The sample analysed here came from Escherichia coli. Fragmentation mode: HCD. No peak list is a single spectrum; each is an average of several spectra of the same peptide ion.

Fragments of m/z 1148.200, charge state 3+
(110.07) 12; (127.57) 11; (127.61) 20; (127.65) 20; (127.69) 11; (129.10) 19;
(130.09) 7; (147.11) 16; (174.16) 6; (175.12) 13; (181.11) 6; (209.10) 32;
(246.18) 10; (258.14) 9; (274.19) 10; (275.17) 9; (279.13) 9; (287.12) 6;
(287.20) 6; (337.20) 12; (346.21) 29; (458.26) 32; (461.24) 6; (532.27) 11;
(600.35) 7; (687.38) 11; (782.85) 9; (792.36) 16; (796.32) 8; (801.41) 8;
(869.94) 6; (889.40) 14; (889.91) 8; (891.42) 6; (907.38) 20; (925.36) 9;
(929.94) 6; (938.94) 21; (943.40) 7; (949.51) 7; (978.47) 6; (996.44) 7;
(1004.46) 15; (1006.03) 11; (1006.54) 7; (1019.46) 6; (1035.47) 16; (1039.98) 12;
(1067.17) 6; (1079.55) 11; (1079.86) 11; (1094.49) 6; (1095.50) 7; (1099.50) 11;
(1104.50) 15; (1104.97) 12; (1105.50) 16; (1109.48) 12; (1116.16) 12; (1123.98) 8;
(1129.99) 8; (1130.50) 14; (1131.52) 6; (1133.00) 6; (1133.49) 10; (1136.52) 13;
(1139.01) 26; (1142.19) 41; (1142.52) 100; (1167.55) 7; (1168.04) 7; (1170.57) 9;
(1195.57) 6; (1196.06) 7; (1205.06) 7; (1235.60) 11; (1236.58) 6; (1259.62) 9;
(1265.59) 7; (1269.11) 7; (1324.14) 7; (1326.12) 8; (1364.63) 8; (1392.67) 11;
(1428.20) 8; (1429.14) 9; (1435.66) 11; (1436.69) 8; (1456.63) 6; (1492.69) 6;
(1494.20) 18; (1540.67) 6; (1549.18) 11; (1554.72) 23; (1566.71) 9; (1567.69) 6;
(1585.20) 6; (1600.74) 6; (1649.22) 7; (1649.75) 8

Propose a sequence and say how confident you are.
{"ENSQEAHEAIRPSDVNVMAESLKDMEADAQK": "99%"}

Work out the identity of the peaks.
1142.52,precursor-NH3^3
1142.19,precursor-H2O^3
458.26,int. ESLK
209.10,int. AH
346.21,y3
1139.01,b21-H2O^2
938.94,b17^2
907.38,y8
129.10,y1-H2O
1035.47,y9
147.11,y1
792.36,y7
1104.50,b20^2
1004.46,b18^2
889.40,b16^2
1109.48,b10
1039.98,b19^2
110.07,immonium H
1549.18,b28^2
1392.67,y25^2
532.27,y5
1235.60,y11
1435.66,y13
1259.62,y23^2
782.85,b14^2
925.36,b8
275.17,y2
1566.71,y14
258.14,y2-NH3
889.91,b16^2 isotope
1364.63,y12
1436.69,y13 isotope
1326.12,b24^2
796.32,b7
1428.20,y26^2
1168.04,y21^2 isotope
1265.59,b11
130.09,y1-NH3
1196.06,b22-NH3^2
1324.14,y24^2
1167.55,y21^2
1095.50,b20-H2O^2
461.24,y4
1567.69,y14 isotope
1195.57,b22-H2O^2
1492.69,y27^2
1067.17,y29^3
1236.58,y11 isotope
1131.52,y10-NH3
929.94,b17-H2O^2
181.11,int. AH-CO
1540.67,b28-NH3^2